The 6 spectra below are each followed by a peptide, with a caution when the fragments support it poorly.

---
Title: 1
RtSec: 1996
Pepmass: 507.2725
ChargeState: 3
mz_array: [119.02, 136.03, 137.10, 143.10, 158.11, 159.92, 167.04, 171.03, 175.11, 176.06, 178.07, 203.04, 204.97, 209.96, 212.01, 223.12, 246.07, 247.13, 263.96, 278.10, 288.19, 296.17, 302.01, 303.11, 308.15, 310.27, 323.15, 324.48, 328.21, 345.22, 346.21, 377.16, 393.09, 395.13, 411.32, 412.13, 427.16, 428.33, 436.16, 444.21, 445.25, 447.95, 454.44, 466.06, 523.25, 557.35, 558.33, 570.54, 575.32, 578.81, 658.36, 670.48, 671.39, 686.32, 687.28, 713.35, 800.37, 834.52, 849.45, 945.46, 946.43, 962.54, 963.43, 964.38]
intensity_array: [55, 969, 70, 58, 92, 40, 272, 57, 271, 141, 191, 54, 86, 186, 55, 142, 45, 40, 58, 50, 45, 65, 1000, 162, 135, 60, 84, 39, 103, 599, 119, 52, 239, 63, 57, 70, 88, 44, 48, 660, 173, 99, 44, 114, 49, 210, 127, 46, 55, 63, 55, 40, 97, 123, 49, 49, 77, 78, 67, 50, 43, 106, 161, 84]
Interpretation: YSLH[Carbamidomethyl]QYNIVGLR (40%); [Carbamidomethyl]-YSLHQYNIVGLR (30%); anything else (30%)
What each peak is, assuming the first: imm(Y) (136.03) | y4 (444.21) | y3 (345.22) | y1 (175.11) | y5 (557.35) | y4 M+1 (445.25) | b7 (963.43) | a2 (223.12) | b5 (686.32) | y8 (962.54) | y3-NH3 (328.21) | y6 (671.39) | y1-NH3 (158.11) | y4-NH3 (427.16) | b7 M+1 (964.38) | y7 (834.52) | b6 (849.45) | y9^2+ (578.81) | a5 (658.36) | b5 M+1 (687.28) | y2 (288.19)

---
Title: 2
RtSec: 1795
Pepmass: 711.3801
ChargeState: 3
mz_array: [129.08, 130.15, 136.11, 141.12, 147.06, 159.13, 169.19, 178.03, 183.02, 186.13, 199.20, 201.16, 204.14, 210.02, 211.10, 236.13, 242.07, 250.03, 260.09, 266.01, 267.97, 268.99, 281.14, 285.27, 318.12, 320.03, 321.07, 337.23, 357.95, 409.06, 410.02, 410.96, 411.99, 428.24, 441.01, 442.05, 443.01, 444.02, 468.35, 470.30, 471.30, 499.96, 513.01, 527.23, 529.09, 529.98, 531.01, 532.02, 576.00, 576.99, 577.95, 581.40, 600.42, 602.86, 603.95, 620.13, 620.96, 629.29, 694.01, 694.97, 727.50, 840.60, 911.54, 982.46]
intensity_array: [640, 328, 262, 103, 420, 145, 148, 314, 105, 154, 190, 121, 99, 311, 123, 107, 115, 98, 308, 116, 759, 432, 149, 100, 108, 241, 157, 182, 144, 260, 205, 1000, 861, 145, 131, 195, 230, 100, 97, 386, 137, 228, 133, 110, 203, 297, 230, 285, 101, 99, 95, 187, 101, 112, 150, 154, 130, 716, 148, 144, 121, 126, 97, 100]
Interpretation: [Carbamidomethyl]-EGKQFSSAEEAALKEPIIK (30%); EGK[Carbamidomethyl]QFSSAEEAALKEPIIK (30%); E[Carbamidomethyl]GKQFSSAEEAALKEPIIK (10%); anything else (30%)
What each peak is, assuming the first: b7^2+ (410.96) | b5-H2O (629.29) | y1-H2O (129.08) | y1 (147.06) | y4 (470.30) | y2 (260.09) | y4 M+1 (471.30) | y7 (840.60) | y6 (727.50) | b10^2+ (576.00) | y9 (982.46) | y8 (911.54)

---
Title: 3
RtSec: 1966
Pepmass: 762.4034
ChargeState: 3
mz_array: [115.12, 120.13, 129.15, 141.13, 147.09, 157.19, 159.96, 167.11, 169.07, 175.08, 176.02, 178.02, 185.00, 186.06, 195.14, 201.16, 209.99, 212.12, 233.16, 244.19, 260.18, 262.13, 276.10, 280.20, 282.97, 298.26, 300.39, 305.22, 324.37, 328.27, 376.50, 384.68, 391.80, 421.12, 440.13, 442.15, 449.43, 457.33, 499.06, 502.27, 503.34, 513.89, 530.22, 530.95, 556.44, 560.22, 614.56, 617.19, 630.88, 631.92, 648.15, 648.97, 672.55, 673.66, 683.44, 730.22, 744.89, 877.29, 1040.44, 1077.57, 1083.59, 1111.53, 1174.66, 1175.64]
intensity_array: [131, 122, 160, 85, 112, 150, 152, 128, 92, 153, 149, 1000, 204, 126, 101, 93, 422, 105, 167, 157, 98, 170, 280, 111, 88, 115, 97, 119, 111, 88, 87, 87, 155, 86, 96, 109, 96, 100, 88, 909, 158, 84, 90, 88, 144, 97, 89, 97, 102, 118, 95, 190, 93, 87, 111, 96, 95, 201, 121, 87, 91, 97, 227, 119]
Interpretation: RNQK[Carbamidomethyl]VVEEAPSIFLDPETR (40%); [Carbamidomethyl]-RNQKVVEEAPSIFLDPETR (20%); anything else (40%)
What each peak is, assuming the first: y4 (502.27) | y2 (276.10) | y10 (1174.66) | y7 (877.29) | a1 (129.15) | y4 M+1 (503.34) | b6^2+ (391.80) | y1 (175.08) | b9^2+ (556.44) | imm(F) (120.13) | b8 (1040.44) | y10 M+1 (1175.64) | b5 (683.44) | y5 (617.19) | b9 (1111.53) | y6 (730.22) | b11^2+ (648.15) | y17^3+ (672.55) | y9 (1077.57)

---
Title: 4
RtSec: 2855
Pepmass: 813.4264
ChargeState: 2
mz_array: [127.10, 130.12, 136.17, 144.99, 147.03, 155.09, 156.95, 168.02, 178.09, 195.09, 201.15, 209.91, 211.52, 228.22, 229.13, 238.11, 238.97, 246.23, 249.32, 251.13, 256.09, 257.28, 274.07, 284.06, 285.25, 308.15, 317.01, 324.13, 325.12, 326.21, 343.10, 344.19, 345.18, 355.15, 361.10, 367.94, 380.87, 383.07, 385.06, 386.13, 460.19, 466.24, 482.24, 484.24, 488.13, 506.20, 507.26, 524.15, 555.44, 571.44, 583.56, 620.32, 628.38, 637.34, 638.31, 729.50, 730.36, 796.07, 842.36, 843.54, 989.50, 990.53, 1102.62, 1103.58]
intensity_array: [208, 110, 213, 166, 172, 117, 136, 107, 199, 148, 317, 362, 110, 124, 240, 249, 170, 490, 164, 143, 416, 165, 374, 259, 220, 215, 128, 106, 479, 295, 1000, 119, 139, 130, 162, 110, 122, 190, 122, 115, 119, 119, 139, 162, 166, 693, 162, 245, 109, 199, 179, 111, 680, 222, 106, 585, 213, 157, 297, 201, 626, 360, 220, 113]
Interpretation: [Carbamidomethyl]-DTSYLFITGPEVVK (60%); D[Carbamidomethyl]TSYLFITGPEVVK (10%); anything else (30%)
What each peak is, assuming the first: b3-H2O (343.10) | b4-H2O (506.20) | y6 (628.38) | y9 (989.50) | y7 (729.50) | y2 (246.23) | b2-H2O (256.09) | b2 (274.07) | y9 M+1 (990.53) | y8 (842.36) | b4 (524.15) | y2-NH3 (229.13) | b5 (637.34) | y10 (1102.62) | imm(Y) (136.17) | y7 M+1 (730.36) | y8 M+1 (843.54) | y5 (571.44) | y1 (147.03) | a1 (144.99) | b3 (361.10) | b4-H2O M+1 (507.26) | y3 (345.18) | y2-H2O (228.22) | y10 M+1 (1103.58) | b5 M+1 (638.31)

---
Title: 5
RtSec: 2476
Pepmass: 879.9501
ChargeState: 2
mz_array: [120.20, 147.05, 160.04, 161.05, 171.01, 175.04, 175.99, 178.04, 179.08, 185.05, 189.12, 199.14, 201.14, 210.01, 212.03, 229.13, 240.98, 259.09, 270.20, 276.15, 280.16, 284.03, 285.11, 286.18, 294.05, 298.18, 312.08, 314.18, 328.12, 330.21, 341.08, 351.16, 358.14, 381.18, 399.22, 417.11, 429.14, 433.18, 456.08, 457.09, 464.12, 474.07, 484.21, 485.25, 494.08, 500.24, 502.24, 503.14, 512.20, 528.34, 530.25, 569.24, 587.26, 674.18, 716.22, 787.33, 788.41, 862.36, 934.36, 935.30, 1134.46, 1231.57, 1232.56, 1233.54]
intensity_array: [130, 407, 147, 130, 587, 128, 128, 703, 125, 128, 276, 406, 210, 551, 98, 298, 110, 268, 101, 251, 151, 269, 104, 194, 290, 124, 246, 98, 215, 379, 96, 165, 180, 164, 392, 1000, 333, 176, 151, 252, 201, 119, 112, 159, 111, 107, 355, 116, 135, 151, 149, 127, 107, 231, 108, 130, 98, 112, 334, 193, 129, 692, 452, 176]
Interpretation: VVEEAPSIFLD[Carbamidomethyl]PETR (75%); anything else (25%)
What each peak is: y10 (1231.57) | a2 (171.01) | y10 M+1 (1232.56) | b2 (199.14) | y4 (502.24) | y7 (934.36) | a4 (429.14) | y2-NH3 (259.09) | b4 (457.09) | y2 (276.15) | y5 (674.18) | b3 (328.12) | y7 M+1 (935.30) | b5 (528.34) | y6 (787.33) | y9 (1134.46) | y1 (175.04) | y4 M+1 (503.14) | y4-H2O (484.21) | a5 (500.24)

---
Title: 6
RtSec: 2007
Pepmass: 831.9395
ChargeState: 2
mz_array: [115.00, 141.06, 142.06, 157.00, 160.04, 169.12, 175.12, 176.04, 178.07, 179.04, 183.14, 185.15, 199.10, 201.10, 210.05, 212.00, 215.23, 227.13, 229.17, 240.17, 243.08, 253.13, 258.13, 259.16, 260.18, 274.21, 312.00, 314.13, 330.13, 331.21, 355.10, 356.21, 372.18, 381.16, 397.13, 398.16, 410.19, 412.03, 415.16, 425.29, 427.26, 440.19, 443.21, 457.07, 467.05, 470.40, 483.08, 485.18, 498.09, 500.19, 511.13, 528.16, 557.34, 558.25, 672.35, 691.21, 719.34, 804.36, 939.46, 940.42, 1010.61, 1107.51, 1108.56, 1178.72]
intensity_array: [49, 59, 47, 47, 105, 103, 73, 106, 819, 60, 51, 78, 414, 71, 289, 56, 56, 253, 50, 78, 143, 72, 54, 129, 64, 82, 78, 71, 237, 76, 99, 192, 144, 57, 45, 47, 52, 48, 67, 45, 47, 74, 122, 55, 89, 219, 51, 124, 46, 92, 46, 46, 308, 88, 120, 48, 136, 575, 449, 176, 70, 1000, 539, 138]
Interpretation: IIEEAPAPGIDPE[Carbamidomethyl]VR (55%); IIEEAPAPGID[Carbamidomethyl]PEVR (15%); anything else (30%)
What each peak is, assuming the first: y10 (1107.51) | y10 M+1 (1108.56) | y8 (939.46) | a2 (199.10) | y4 (557.34) | b2 (227.13) | y8^2+ (470.40) | b3 (356.21) | y8 M+1 (940.42) | y11 (1178.72) | y13^2+ (719.34) | b4 (485.18) | y3-NH3 (443.21) | y5 (672.35) | y4 M+1 (558.25) | y2 (274.21) | y1 (175.12) | y9 (1010.61) | y1-H2O (157.00)

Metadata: This one is from Rattus norvegicus. Sample details: strain: Sprague-Dawley; material: brain lysate pull-down; extract: streptavidin pull-down, in-gel tryptic digest. The enzyme used for digestion was trypsin. Run on Orbitrap Fusion Lumos, fragmented with HCD. Expect fragment mass errors of up to 0.5 m/z.